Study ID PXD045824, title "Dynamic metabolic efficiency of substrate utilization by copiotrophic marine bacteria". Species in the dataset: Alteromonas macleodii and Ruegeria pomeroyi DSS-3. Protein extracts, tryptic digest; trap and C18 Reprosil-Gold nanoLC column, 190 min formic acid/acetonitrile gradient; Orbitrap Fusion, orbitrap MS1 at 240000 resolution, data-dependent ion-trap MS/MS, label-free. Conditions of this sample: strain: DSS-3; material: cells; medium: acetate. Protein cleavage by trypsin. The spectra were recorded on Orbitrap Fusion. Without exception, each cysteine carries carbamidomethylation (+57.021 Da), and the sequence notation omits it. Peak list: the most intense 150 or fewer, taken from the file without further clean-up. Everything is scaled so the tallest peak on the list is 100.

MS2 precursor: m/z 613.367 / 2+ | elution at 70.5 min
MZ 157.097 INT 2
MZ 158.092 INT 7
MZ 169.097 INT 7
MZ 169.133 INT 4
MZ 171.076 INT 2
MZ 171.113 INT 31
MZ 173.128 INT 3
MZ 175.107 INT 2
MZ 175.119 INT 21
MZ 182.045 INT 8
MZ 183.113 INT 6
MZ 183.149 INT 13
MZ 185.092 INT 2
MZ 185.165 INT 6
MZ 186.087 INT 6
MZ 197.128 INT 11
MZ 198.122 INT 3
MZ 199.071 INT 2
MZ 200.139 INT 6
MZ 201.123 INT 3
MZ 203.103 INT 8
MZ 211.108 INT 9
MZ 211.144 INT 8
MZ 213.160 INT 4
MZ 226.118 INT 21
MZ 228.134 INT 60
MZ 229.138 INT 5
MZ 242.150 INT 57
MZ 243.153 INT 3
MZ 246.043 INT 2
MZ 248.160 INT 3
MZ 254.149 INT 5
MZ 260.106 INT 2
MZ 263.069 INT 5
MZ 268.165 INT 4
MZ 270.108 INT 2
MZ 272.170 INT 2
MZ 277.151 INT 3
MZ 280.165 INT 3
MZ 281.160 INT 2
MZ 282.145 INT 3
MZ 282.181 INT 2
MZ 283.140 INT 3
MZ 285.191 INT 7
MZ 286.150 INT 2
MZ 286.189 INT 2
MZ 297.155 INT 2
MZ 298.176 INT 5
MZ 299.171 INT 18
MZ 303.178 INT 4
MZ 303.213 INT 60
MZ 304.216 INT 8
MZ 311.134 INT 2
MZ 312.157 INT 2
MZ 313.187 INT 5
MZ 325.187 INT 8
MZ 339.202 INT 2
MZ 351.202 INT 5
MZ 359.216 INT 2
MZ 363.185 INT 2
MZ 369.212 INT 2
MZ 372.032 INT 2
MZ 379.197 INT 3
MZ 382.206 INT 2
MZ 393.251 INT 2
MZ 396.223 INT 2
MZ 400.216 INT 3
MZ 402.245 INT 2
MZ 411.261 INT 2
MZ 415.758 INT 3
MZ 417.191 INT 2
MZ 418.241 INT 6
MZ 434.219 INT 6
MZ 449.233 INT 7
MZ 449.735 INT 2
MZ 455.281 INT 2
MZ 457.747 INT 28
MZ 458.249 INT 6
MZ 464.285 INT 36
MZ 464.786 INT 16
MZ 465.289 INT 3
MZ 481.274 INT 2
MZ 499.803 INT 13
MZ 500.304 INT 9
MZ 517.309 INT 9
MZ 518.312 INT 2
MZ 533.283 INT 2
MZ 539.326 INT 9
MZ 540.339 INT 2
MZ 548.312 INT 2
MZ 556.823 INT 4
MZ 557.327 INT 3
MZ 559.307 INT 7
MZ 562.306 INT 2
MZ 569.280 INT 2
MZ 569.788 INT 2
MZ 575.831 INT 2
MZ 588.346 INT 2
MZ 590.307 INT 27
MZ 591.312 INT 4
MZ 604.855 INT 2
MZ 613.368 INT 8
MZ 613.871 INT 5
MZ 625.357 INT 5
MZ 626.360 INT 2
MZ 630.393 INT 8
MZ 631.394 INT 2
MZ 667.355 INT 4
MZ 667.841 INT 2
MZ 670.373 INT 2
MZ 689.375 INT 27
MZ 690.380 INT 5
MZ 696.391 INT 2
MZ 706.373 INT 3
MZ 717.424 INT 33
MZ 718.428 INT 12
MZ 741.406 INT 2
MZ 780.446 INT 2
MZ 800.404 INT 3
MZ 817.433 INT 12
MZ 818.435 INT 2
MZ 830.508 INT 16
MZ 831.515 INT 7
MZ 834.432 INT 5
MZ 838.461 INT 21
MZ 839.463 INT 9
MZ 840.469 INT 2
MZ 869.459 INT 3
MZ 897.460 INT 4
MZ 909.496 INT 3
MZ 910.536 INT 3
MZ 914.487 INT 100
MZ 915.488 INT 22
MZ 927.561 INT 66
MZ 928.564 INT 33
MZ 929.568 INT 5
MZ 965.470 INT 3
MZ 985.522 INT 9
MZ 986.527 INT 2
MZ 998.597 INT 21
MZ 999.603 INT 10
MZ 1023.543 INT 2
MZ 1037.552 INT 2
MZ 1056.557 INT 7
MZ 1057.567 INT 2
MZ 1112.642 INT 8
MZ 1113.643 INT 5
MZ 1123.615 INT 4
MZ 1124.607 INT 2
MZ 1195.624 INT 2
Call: INAPLSIVDKR [0.99]
Explained intensity: 51%
Bonds covered: 10 of 10
Source protein: Ribose-phosphate pyrophosphokinase (prs, Q5LNP4)
Location: 195-205
Taxon: Ruegeria pomeroyi
Observed mass: 1224.719 Da
Fragment ions: y1 175.119; y2 303.213; y3 418.241; y4 517.309; y5 630.393; y6 717.424; y6++ 359.216; y7 830.508; y7++ 415.758; y8 927.561; y8++ 464.285; y9 998.597; y9++ 499.803; y10 1112.642; y10++ 556.823; b2 228.134; b3 299.171; b4 396.223; y1-NH3 158.092; y2-NH3 286.189; y8-NH3 910.536; y8-H2O++ 455.281; y10-NH3++ 548.312; b2-NH3 211.108; b3-H2O 281.160; b3-NH3 282.145; b4-NH3 379.197; a2 200.139; precursor-NH3++ 604.855; precursor++ 613.368; int. AP 169.097; int. LS-CO 173.128; int. LS-H2O 183.113; int. PL-CO 183.149; int. IV-CO 185.165; int. NA 186.087; int. LS 201.123; int. PL 211.144; int. IV 213.160; int. PLS-H2O 280.165; int. APL 282.181; int. NAP 283.140; int. PLS 298.176; int. APLS 369.212; int. PLSI 411.261; int. PLSIVD 625.357; b2 iso1 229.138; y2 iso1 304.216; y8++ iso1 464.786; y8++ iso2 465.289; y9++ iso1 500.304; y4 iso1 518.312; y10++ iso1 557.327; precursor++ iso1 613.871; int. PLSIVD iso1 626.360; y5 iso1 631.394; y6 iso1 718.428; y7 iso1 831.515; y8 iso1 928.564; y8 iso2 929.568; y9 iso1 999.603; y10 iso1 1113.643